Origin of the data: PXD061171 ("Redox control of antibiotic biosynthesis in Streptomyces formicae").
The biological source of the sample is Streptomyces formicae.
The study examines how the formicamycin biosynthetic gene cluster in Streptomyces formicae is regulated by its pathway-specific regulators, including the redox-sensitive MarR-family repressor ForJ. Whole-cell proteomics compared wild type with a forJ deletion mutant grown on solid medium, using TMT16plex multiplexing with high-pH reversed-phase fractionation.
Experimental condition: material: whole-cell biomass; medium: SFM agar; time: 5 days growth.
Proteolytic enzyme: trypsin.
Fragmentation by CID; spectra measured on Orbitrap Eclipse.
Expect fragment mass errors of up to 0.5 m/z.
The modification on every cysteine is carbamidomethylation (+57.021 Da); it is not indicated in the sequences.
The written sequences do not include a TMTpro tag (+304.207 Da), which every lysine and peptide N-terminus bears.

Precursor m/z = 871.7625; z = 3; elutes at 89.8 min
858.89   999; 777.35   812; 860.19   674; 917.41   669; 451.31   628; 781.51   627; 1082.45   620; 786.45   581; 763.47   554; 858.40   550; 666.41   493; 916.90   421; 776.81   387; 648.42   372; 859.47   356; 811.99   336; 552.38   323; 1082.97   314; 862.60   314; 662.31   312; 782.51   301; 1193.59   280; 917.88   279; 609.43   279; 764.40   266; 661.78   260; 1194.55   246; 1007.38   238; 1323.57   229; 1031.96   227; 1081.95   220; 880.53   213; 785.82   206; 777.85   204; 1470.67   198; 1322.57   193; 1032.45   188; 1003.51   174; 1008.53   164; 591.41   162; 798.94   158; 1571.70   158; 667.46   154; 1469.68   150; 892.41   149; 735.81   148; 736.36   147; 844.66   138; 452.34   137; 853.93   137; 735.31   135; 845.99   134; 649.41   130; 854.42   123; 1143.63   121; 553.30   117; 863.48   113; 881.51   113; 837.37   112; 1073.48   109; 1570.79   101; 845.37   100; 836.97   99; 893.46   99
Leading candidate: DWNTADWEFTYVDGGTK
Probability: 99%
PTMs: only the fixed ones | Molecular formula: C107[13C]14H171N23[15N]4O37 | Theoretical neutral mass: 2612.2680 Da | Precursor error: -0.9 ppm | Backbone bonds with an ion: 12 of 16 | Protein: non-specific serine/threonine protein kinase (KY5_4862, A0A291QDJ8) | Organism: Streptomyces formicae | Precursor neutral mass: 2612.266 Da | Residues the ladder does not order: D1-A5
Explained peaks: 451.31: y1, 452.34: y1 iso1, 552.38: y2, 553.30: y2 iso1, 591.41: y3-H2O, 609.43: y3, 648.42: y4-H2O, 661.78: b8^2, 666.41: y4, 667.46: y4 iso1, 735.31: b9^2, 763.47: y5-H2O, 776.81: b10-H2O^2, 781.51: y5, 782.51: y5 iso1, 785.82: b10^2, 858.40: b11-H2O^2, 880.53: y6, 881.51: y6 iso1, 892.41: b5, 893.46: b5 iso1, 917.41: b12^2, 1007.38: b6, 1008.53: b6 iso1, 1082.45: b16^2, 1193.59: b7, 1194.55: b7 iso1, 1322.57: b8, 1469.68: b9, 1570.79: b10